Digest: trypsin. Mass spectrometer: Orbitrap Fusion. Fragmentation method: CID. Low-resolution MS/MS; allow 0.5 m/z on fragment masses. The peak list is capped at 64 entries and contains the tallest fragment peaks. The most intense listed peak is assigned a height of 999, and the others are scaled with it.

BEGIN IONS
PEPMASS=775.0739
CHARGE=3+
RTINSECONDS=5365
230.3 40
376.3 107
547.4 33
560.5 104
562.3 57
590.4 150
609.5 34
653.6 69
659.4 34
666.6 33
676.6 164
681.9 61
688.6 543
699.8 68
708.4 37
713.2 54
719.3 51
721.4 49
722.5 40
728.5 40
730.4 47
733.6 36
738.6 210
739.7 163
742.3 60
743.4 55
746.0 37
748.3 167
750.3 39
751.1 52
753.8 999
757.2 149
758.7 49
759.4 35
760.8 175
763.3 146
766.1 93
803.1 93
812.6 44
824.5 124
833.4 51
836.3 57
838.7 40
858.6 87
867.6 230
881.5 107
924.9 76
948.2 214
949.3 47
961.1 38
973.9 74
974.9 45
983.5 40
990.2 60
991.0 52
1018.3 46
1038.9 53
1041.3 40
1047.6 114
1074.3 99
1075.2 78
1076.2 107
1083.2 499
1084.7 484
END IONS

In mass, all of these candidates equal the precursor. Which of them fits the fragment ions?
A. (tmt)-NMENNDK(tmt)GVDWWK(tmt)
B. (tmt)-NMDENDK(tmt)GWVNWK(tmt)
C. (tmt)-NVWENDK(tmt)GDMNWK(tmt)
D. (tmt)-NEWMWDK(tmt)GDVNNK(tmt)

B fits best.

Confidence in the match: secure, 99%
Ion assignments:
376.3 → y1
590.4 → b3
653.6 → b7++
659.4 → y3-NH3
676.6 → y3
681.9 → b8++
688.6 → y7++
719.3 → b4
746.0 → y8++
766.1 → b9-H2O++
803.1 → y9++
824.5 → b10++
833.4 → b5
858.6 → y10-H2O++
867.6 → y10++
881.5 → b11++